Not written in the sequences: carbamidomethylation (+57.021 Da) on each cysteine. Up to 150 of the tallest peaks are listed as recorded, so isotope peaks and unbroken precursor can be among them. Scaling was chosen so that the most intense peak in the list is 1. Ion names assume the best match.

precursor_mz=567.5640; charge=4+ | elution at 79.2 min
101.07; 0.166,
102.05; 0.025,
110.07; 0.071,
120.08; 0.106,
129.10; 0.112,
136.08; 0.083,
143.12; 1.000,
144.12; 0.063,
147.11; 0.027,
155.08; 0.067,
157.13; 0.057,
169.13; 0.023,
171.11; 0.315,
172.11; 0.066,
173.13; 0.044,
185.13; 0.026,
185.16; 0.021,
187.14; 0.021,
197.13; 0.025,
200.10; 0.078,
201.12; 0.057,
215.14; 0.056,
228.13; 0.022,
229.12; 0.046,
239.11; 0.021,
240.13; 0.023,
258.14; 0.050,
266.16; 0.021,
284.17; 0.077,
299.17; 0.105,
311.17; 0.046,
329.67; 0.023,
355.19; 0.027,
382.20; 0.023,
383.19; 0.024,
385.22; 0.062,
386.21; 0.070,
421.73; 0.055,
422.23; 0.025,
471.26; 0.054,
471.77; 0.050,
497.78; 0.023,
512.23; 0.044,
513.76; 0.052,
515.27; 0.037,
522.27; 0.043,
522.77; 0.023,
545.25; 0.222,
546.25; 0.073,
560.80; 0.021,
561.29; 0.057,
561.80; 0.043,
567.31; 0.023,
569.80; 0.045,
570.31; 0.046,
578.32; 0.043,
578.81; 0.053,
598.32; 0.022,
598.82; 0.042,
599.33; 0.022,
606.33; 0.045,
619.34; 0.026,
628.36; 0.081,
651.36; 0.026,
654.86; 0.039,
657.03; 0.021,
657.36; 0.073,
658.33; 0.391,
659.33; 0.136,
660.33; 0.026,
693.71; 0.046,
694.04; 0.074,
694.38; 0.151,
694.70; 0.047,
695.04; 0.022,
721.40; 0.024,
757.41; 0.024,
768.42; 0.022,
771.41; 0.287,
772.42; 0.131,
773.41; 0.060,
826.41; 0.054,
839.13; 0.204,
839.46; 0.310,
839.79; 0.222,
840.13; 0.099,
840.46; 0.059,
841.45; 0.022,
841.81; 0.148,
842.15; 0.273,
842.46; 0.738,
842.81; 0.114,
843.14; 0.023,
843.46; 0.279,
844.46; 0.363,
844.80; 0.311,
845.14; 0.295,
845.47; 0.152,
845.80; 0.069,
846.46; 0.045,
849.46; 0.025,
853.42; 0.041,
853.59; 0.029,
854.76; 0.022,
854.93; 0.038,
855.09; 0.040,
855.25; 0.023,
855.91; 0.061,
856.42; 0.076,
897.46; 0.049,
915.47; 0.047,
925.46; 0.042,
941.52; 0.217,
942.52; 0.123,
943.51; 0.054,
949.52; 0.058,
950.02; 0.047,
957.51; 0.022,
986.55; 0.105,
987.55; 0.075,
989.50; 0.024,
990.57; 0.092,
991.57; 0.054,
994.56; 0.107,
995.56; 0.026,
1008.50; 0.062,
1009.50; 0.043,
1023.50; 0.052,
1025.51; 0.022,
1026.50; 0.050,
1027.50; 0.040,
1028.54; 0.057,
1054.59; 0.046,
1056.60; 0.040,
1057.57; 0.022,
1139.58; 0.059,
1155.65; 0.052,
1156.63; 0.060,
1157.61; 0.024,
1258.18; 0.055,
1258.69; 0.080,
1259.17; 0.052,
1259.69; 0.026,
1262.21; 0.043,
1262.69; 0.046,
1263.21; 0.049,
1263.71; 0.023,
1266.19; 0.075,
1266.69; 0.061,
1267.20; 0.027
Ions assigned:
147.11,y1 +K
284.17,y2 +H
385.22,y3 +T
545.25,y4 +C
658.33,y5 +L
329.67,y5++
771.41,y6 +I
386.21,y6++
842.46,y7 +A
421.73,y7++
941.52,y8 +V
471.26,y8++
1054.59,y9 +L
1155.65,y10 +T
578.32,y10++
849.46,y15++
949.52,y17++ +SI
657.03,y18+++ +A
171.11,b2 +AV
299.17,b3 +Q
129.10,y1-H2O
266.16,y2-H2O
598.32,b12-H2O++
654.86,b13-H2O++
143.12,a2
157.13,int(AI-CO)
172.11,int(QA-CO)
173.13,int(SI-CO)
185.13,int(AI)
187.14,int(TL-CO)
197.13,int(TL-H2O)
200.10,int(QA)
201.12,int(SI)
215.14,int(TL)
228.13,int(VQ)
239.11,int(TH)
240.13,int(EK-H2O)
258.14,int(EK)
101.07,imm. Q
102.05,imm. E
110.07,imm. H
144.12,a2 iso1
422.23,y7++ iso1
471.77,y8++ iso1
546.25,y4 iso1
659.33,y5 iso1
660.33,y5 iso2
772.42,y6 iso1
843.46,y7 iso1
942.52,y8 iso1
950.02,y17++ iso1
Best match: AVQASIEKEGVTLVAILCTHK (prob. 99%)
Modifications: only the fixed ones | Theoretical neutral mass: 2266.2355 Da | Share of listed intensity explained: 47% | Taxon: Homo sapiens | Observed mass: 2266.227 Da

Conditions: This sample is of Homo sapiens origin. Recorded for this sample: extract: whole proteome; method: triplex SILAC (light/medium/heavy), basic reversed-phase fractionation, Q Exactive; silac mix: light lenalidomide 1 uM, medium lenalidomide 10 uM, heavy DMSO; fraction: 21. enzyme=trypsin. The method of fragmentation was HCD.